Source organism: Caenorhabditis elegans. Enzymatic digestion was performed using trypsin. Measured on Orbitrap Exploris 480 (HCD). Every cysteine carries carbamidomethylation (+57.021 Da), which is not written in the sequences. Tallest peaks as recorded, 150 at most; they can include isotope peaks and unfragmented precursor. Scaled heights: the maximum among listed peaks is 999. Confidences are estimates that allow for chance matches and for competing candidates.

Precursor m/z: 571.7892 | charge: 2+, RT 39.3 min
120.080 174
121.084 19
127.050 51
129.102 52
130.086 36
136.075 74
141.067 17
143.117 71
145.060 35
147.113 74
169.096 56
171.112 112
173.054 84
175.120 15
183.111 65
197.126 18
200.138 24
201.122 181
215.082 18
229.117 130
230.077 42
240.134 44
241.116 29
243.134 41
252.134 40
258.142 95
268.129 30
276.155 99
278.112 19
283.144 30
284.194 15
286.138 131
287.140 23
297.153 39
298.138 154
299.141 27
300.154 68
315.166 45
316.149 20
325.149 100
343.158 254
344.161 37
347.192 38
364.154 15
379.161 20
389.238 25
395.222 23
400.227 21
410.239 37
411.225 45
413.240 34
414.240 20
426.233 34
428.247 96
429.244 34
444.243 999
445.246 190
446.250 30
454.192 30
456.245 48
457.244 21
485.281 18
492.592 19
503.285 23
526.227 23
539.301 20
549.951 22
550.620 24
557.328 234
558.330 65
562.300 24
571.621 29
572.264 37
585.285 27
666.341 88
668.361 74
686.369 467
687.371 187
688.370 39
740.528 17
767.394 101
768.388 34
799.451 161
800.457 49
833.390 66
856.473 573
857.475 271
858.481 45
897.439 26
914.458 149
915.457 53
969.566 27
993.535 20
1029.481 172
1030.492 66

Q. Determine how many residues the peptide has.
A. 9 residues in total.

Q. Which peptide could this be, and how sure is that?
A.
1) IDFTYNIEK	99%

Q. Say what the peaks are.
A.
m/z 120.080: imm. F
m/z 121.084: imm. F 13C
m/z 129.102: y1-H2O
m/z 130.086: y1-NH3
m/z 136.075: imm. Y
m/z 147.113: y1
m/z 201.122: a2
m/z 229.117: b2
m/z 258.142: y2-H2O
m/z 276.155: y2
m/z 379.161: TYN internal
m/z 389.238: y3
m/z 503.285: y4
m/z 526.227: FTYN internal
m/z 666.341: y5
m/z 767.394: y6
m/z 897.439: y7-NH3
m/z 914.458: y7
m/z 915.457: y7 13C
m/z 1029.481: y8
m/z 1030.492: y8 13C

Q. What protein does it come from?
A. RNA polymerase II-associated protein 3 (rpap-3, Q18405), residues 146 to 154.

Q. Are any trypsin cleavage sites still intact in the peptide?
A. None were missed.

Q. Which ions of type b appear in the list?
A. b2.

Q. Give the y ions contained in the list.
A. y1, y2, y3, y4, y5, y6, y7 and y8.